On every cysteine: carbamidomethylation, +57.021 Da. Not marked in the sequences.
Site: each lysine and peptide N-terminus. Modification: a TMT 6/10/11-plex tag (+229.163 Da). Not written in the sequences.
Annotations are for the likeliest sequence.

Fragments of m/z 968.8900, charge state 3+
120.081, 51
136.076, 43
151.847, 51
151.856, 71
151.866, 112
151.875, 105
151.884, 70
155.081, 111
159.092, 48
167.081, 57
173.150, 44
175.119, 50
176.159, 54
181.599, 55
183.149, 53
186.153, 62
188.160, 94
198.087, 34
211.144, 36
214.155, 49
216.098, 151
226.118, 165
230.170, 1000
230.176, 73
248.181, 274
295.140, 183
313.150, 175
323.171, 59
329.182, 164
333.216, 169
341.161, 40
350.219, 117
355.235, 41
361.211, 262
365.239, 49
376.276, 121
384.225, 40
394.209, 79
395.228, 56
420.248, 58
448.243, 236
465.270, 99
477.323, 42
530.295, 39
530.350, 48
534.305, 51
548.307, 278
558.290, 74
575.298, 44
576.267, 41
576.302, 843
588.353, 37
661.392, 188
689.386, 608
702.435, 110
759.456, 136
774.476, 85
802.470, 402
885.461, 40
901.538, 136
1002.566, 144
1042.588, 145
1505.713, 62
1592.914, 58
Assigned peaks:
376.276 → y1
477.323 → y2
702.435 → y4
759.456 → y5
1042.588 → y7
1592.914 → y12
1002.566 → y17++
361.211 → b1
448.243 → b2
576.302 → b3
689.386 → b4
802.470 → b5
901.538 → b6
588.353 → y3-NH3
558.290 → b3-H2O
333.216 → a1
420.248 → a2
548.307 → a3
661.392 → a4
774.476 → a5
155.081 → internal PG
183.149 → internal PL-CO
198.087 → internal SQ-H2O
211.144 → internal PL
216.098 → internal SQ
226.118 → internal PQ
313.150 → internal PGAS
329.182 → internal SQL
341.161 → internal PWG
355.235 → internal QLL
395.228 → internal PSPL
159.092 → imm(W)
230.170 → cleaved tag
Suggested sequence: MSQLLVPGASVPSPLRPWGPQTK (99%)
Mods: only the fixed ones
Formula: C127[13C]8H220N32[15N]2O34S
Theoretical neutral mass: 2903.6461 Da
Explained intensity: 73%
Bonds covered: 12 of 22
Source protein: Synapsin-3 (Syn3, O70441)
Location: 392-414
Neutral mass: 2903.648 Da
Residues the ladder does not order: P7-V11, P12-R16, P17-W18, P20-Q21

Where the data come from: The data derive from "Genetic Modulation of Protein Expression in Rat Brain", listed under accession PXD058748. Species sampled: Rattus norvegicus. Sample conditions: material: whole brain. Digestion of the proteins employed trypsin. Spectra were acquired by HCD fragmentation; the instrument was Orbitrap Fusion.